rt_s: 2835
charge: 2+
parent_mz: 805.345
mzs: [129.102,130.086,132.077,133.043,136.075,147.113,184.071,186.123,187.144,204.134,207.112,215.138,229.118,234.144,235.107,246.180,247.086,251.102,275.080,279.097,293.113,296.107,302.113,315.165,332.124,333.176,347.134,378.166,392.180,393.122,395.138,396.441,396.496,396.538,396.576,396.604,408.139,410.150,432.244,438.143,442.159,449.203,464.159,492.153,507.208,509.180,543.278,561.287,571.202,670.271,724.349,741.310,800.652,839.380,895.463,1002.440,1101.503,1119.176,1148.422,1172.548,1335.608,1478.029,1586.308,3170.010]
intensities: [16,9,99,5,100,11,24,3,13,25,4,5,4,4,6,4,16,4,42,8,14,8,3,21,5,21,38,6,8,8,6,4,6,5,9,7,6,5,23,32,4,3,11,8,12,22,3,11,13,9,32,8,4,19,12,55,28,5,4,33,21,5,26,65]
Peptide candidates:
1. [Carbamidomethyl]-GC[Carbamidomethyl]YAVYDYEVEGK | high
PTMs: carbamidomethylation on the N-terminus and carbamidomethylation on C2 | Molecular formula: C71H100N16O25S | Calculated mass: 1608.6766 Da | Backbone bonds with an ion: 11 of 12 | Protein match: Cofilin, actophorin, putative (G4LX89) | Species: Schistosoma mansoni | Precursor neutral mass: 1608.675 Da | Residues whose order the peaks leave open: G1-C2
What each peak is: [(147.113, "y1"), (204.134, "y2"), (333.176, "y3"), (432.244, "y4"), (561.287, "y5"), (724.349, "y6"), (839.380, "y7"), (1002.440, "y8"), (1101.503, "y9"), (1172.548, "y10"), (1335.608, "y11"), (275.080, "b2"), (438.143, "b3"), (509.180, "b4"), (129.102, "y1-H2O"), (130.086, "y1-NH3"), (186.123, "y2-H2O"), (315.165, "y3-H2O"), (543.278, "y5-H2O"), (247.086, "a2"), (410.150, "a3"), (207.112, "int(YA-CO)"), (229.118, "int(EV)"), (235.107, "int(YA)"), (251.102, "int(YD-CO)"), (279.097, "int(YD)"), (293.113, "int(YE)"), (378.166, "int(VYD)"), (392.180, "int(YEV)"), (395.138, "int(C[Carbamidomethyl]YA)"), (408.139, "int(DYE)"), (442.159, "int(YDY)"), (449.203, "int(AVYD)"), (507.208, "int(DYEV)"), (571.202, "int(YDYE)"), (133.043, "imm(C(cam))"), (136.075, "imm(Y)")]

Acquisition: The sample comes from Schistosoma mansoni. Reanalysis of shotgun proteomics data from dissected esophageal fragments of adult Schistosoma mansoni worms, aimed at characterising esophageal gland proteins (such as MEG proteins) as potential vaccine antigens. The original design compared esophageal fragments with the posterior male body as a reference proteome. Conditions of this sample: material: esophageal fragment of adult worm; time: adult, 45 days after mouse infection. Protease: trypsin. Data acquired on Q Exactive HF.